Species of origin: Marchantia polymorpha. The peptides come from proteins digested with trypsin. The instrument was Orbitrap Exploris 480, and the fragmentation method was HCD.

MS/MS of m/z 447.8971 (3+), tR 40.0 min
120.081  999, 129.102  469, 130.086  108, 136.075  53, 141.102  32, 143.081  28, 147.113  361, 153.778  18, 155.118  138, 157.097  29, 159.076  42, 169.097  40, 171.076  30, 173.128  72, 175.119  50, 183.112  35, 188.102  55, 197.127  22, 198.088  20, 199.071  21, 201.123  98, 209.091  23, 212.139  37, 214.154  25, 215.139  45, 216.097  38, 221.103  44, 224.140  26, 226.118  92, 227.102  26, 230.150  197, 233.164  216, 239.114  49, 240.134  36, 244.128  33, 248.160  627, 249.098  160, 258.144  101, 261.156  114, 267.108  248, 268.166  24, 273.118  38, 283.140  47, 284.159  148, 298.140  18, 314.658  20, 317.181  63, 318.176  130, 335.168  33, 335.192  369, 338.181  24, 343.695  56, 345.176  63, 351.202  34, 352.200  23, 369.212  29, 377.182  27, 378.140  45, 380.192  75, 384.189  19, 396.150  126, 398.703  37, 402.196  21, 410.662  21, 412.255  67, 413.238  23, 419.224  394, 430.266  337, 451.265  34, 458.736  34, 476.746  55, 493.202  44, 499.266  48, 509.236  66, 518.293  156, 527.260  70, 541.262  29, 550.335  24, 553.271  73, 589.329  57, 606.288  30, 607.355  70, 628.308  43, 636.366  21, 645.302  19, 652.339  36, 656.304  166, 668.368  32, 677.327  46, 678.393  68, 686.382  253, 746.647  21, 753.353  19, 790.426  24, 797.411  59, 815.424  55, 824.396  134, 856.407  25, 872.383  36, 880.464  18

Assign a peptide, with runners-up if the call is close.
1. FLEHEPAVTGNK (high, 99%)

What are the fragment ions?
147.113: y1
318.176: y3
419.224: y4
518.293: y5
589.329: y6
686.382: y7
343.695: y7++
815.424: y8
476.746: y9++
261.156: b2
527.260: b4
656.304: b5
753.353: b6
377.182: b6++
824.396: b7
129.102: y1-H2O
130.086: y1-NH3
244.128: y2-NH3
402.196: y4-NH3
668.368: y7-H2O
797.411: y8-H2O
233.164: a2
499.266: a4
628.308: a5
240.134: internal VTG-H2O
258.144: internal VTG
268.166: internal PAV
273.118: internal TGN
298.140: internal EPA
369.212: internal PAVT
378.140: internal EHE-H2O
380.192: internal LEH
396.150: internal EHE
493.202: internal EHEP
509.236: internal LEHE
120.081: immonium F